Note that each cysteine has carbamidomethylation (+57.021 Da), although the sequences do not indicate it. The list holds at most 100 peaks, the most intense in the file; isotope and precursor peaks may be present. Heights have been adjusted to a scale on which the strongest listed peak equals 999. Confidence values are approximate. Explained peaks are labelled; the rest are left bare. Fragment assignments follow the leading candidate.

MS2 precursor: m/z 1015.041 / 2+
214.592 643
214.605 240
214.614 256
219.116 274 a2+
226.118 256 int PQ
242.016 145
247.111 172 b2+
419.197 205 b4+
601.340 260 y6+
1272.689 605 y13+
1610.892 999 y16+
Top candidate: M[Oxidation]VATPQITAGTILDGVNVGR, uncertain, 60%
Precursor neutral mass: 2028.067 Da

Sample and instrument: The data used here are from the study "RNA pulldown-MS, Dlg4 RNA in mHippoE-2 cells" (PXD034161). Sampled organism(s): Mus musculus. The sample: strain: mHippoE-2; material: hippocampal cell line lysate; extract: RNA pulldown, streptavidin-agarose, biotin elution. Digestion of the proteins employed trypsin. Data acquired on Q Exactive HF.